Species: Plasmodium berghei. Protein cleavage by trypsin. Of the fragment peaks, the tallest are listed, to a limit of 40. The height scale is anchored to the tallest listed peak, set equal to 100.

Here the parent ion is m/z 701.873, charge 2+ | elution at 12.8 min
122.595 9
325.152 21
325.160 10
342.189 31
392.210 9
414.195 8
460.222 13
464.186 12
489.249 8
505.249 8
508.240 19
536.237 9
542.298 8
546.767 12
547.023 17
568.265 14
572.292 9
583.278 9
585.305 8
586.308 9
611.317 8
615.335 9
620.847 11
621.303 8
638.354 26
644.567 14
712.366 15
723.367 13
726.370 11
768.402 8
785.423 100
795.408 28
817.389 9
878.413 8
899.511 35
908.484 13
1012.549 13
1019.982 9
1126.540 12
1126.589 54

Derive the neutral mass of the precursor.
1401.731 Da; that is (m/z − 1.00728) times 2.

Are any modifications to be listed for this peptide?
No.

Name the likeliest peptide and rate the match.
YINNLFINTYK - almost certain

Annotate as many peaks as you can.
- 638.354: y5
- 785.423: y6
- 1012.549: y8
- 1126.589: y9
- 505.249: b4
- 508.240: y4-NH3
- 768.402: y6-NH3
- 489.249: internal-NNLF

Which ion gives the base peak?
The ion y6 accounts for m/z 785.423: the last 6 residues (FINTYK), charge 1+.

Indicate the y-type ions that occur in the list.
y5, y6, y8 and y9.

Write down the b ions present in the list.
b4.

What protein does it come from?
HSP70 (HSP110c, Q56DP0), residues 243 to 253.